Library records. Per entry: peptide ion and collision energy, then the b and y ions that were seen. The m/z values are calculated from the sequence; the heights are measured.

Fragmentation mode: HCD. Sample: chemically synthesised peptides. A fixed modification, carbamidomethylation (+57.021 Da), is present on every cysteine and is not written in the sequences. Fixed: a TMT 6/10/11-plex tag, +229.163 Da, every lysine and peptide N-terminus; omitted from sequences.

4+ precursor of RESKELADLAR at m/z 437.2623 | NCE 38
mz 463.270; y 100; id b8^3+
mz 359.240; y 48; id y3
mz 246.156; y 46; id y2
mz 363.554; y 21; id b5^3+
mz 545.304; y 18; id y5
mz 474.267; y 13; id y4
mz 175.119; y 8; id y1
mz 424.927; y 7; id b7^3+
mz 658.388; y 7; id y6
mz 401.248; y 5; id b6^3+
mz 694.401; y 5; id b8^2+
mz 258.161; y 4; id b2^2+
mz 544.827; y 4; id b5^2+
mz 602.346; y 4; id b3
mz 193.639; y 3; id b1^2+
mz 524.643; y 3; id b10^3+
mz 787.431; y 3; id y7
mz 301.677; y 2; id b3^2+
mz 320.539; y 2; id b4^3+
mz 500.964; y 2; id b9^3+
mz 601.369; y 2; id b6^2+
mz 386.271; y 1; id b1
mz 411.245; y 1; id y9^3+
mz 572.848; y 1; id y8^2+

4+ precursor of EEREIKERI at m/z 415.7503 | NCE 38
mz 359.213; y 100; id b1
mz 458.266; y 72; id b7^3+
mz 434.596; y 47; id y8^3+
mz 415.252; y 33; id b6^3+
mz 488.255; y 33; id b2
mz 508.819; y 32; id y6^2+
mz 444.297; y 29; id y5^2+
mz 322.682; y 24; id b3^2+
mz 391.582; y 19; id y7^3+
mz 288.203; y 18; id y2
mz 417.246; y 8; id y3
mz 132.102; y 6; id y1
mz 686.895; y 5; id b7^2+
mz 510.300; y 4; id b8^3+

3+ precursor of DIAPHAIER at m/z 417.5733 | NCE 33
mz 529.318; y 100; id b3
mz 488.283; y 69; id y4
mz 417.246; y 41; id y3
mz 458.281; y 37; id b2
mz 625.342; y 28; id y5
mz 345.197; y 19; id b1
mz 175.119; y 18; id y1
mz 313.174; y 18; id y5^2+
mz 361.701; y 15; id y6^2+
mz 382.219; y 15; id b5^2+
mz 626.371; y 15; id b4
mz 722.394; y 11; id y6
mz 417.737; y 9; id b6^2+
mz 304.162; y 4; id y2
mz 397.219; y 2; id y7^2+
mz 474.279; y 2; id b7^2+
mz 793.432; y 2; id y7
mz 453.761; y 1; id y8^2+

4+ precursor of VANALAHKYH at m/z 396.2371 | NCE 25
mz 442.751; y 100; id y5^2+
mz 156.077; y 43; id y1
mz 514.319; y 43; id b3
mz 585.356; y 43; id b4
mz 407.232; y 39; id y4^2+
mz 400.276; y 34; id b2
mz 499.293; y 32; id y6^2+
mz 329.239; y 18; id b1
mz 534.811; y 15; id y7^2+
mz 319.140; y 10; id y2
mz 295.503; y 8; id y5^3+
mz 338.703; y 8; id y3^2+
mz 676.398; y 8; id y3
mz 271.824; y 6; id y4^3+
mz 333.198; y 5; id y6^3+
mz 356.877; y 4; id y7^3+
mz 591.833; y 4; id y8^2+
mz 476.291; y 3; id b9^3+
mz 813.457; y 2; id y4

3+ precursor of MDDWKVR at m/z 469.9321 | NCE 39
mz 409.266; y 100; id y4^2+
mz 591.265; y 57; id b3
mz 175.119; y 46; id y1
mz 567.805; y 44; id b5^2+
mz 466.779; y 34; id y5^2+
mz 476.238; y 30; id b2
mz 617.339; y 16; id b6^2+
mz 361.211; y 7; id b1
mz 524.293; y 6; id y6^2+
mz 274.187; y 4; id y2
mz 316.226; y 2; id y3^2+

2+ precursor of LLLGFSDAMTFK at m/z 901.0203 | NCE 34
mz 826.469; y 100; id y5
mz 456.338; y 92; id b2
mz 343.254; y 79; id b1
mz 975.571; y 76; id b7
mz 1232.618; y 55; id y9
mz 569.422; y 53; id b3
mz 376.276; y 39; id y1
mz 626.444; y 37; id b4
mz 1028.528; y 37; id y7
mz 624.392; y 30; id y3
mz 523.344; y 28; id y2
mz 773.512; y 27; id b5
mz 1345.702; y 26; id y10
mz 1458.786; y 23; id y11
mz 755.432; y 18; id y4
mz 941.496; y 18; id y6
mz 1046.608; y 12; id b8